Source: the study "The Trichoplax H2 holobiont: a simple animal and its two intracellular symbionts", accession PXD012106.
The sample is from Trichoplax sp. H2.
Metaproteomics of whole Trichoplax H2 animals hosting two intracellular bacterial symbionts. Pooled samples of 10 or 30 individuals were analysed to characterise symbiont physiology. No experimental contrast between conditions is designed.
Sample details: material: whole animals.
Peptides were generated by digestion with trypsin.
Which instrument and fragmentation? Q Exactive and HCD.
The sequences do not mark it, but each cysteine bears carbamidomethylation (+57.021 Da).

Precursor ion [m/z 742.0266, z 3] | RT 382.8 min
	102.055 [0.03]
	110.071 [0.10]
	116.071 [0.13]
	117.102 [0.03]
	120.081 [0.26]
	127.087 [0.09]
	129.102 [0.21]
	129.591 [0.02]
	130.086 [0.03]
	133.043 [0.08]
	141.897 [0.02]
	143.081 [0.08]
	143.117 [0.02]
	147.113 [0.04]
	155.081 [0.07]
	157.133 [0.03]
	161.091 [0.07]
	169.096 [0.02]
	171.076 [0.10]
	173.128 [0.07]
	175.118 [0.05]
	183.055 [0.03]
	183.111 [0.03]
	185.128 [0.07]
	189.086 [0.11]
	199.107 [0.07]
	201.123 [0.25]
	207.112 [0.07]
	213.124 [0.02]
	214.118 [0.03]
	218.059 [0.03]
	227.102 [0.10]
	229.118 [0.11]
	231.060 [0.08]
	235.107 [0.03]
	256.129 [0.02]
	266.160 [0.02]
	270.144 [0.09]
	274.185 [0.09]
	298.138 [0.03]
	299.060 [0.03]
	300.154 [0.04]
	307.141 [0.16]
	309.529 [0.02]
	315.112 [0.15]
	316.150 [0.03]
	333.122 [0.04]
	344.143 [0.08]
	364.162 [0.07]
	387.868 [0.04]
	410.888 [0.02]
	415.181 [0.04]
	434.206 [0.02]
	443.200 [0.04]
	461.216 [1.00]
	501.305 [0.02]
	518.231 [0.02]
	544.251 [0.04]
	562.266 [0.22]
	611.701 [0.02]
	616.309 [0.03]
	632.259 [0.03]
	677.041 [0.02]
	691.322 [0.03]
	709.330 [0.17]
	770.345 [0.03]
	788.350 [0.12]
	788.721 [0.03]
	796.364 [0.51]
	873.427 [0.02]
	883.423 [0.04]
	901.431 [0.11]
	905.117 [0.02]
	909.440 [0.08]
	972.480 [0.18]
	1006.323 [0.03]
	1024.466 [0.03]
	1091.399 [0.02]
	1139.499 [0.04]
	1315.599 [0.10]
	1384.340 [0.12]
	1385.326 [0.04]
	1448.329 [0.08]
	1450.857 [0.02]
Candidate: VGPSFQGDIAIDDISFTPGCK
How sure: 99%
Mods: only the fixed ones; Calculated monoisotopic mass: 2223.0518 Da; Protein: MAM domain-containing protein (TRIADDRAFT_64188, B3S5U0); Measured neutral mass: 2223.058 Da; Order taken from the database: V1-Q6, G7-D8
Fragment annotation: {"Imm-F": 120.081, "int GP-CO": 127.087, "a2": 129.102, "y1-NH3": 130.086, "Imm-C(cam)": 133.043, "y1": 147.113, "int GP": 155.081, "int IA-CO": 157.133, "int IS-CO": 173.128, "int IS-H2O": 183.111, "int IA": 185.128, "int TP": 199.107, "int IS": 201.123, "int SF-CO": 207.112, "int GC": 218.059, "int DI": 229.118, "int DD": 231.060, "int SF": 235.107, "int TPG": 256.129, "int DIS-H2O": 298.138, "int DIA": 300.154, "y2": 307.141, "int PGC": 315.112, "int DIS": 316.150, "int IDD": 344.143, "y3": 364.162, "int AIDD": 415.181, "y4": 461.216, "y5-H2O": 544.251, "y5": 562.266, "b6": 616.309, "y6-H2O": 691.322, "y6": 709.330, "b8-H2O": 770.345, "b8": 788.350, "y7": 796.364, "b9-H2O": 883.423, "b9": 901.431, "y8": 909.440, "b10": 972.480, "y9": 1024.466, "y10": 1139.499, "b13": 1315.599}